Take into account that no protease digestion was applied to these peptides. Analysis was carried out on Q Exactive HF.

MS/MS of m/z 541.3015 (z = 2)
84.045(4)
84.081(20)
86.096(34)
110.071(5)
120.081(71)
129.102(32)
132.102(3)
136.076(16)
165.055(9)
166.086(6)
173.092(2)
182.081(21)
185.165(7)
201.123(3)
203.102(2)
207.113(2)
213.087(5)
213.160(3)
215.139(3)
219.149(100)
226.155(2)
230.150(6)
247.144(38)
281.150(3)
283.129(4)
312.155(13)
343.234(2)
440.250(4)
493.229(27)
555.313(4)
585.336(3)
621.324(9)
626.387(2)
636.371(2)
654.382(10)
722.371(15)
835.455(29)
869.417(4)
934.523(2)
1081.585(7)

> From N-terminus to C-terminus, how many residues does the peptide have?
Residue count: 9.

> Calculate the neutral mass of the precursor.
1080.588 Da; that is (m/z − 1.00728) times 2.

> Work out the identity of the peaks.
imm. K-NH3	84.081
imm. L/I	86.096
imm. F	120.081
imm. Y	136.076
y1	182.081
int(VI-CO)	185.165
int(PD)	213.087
int(VI)	213.160
int(IT)	215.139
a2	219.149
int(KP)	226.155
int(TK)	230.150
b2	247.144
y2	281.150
int(PDV)	312.155
int(ITK)	343.234
int(KPDV)	440.250
y4	493.229
y5	621.324
y6	722.371
y7	835.455
y8	934.523
prec	1081.585

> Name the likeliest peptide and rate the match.
1. FVITKPDVY (prob. 0.99)

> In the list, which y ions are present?
y1, y2, y4, y5, y6, y7 and y8.

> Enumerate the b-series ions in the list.
b2.

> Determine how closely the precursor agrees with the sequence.
Theoretical m/z = 541.3001, thus error = +2.7 ppm.